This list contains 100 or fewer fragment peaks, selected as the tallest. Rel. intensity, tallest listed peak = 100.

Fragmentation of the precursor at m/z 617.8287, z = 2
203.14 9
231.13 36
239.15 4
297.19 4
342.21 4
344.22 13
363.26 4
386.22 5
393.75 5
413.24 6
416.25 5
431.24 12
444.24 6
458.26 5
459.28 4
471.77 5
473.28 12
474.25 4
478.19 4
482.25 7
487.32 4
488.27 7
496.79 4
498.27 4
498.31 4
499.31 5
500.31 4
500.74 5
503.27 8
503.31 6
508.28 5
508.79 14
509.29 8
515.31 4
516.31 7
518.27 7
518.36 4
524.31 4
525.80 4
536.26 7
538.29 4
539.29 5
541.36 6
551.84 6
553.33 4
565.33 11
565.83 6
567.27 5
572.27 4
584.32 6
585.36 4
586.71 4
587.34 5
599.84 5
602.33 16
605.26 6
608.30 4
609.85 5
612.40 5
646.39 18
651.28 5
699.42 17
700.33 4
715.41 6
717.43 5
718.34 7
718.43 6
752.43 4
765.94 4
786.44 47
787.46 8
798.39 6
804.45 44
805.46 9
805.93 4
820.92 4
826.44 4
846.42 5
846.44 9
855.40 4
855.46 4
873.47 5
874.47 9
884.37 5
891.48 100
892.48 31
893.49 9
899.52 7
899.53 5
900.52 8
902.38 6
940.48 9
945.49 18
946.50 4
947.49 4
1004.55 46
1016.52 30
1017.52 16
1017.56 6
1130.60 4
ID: YRFYSSSLLV
Match confidence: low
Other candidates: SASPTVSSSSLVL (low); TEISSAEKVALS (very low)
More than one peptide fits the precursor and some of the fragments.
Fragment assignments (first sequence): 231.13 y2; 344.22 y3; 431.24 y4; 518.27 y5; 605.26 y6; 717.43 b5; 804.45 b6; 891.48 b7; 1004.55 b8; 587.34 y6-H2O; 612.40 b4-H2O; 699.42 b5-H2O; 786.44 b6-H2O; 873.47 b7-H2O; 874.47 b7-NH3; 602.33 a4; 805.46 b6 iso1; 892.48 b7 iso1

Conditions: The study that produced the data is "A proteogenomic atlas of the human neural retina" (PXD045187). The biological source of the sample is Homo sapiens. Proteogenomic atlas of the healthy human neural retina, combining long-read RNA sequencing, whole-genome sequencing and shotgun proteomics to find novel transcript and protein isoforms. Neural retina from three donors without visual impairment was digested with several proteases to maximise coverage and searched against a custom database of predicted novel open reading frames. Conditions of this sample: material: neural retina; clinical group: healthy (no visual impairment). The peptides come from proteins digested with chymotrypsin. The mass spectrometer used for acquisition was timsTOF Pro 2. Fragment m/z values are accurate only to about 0.5.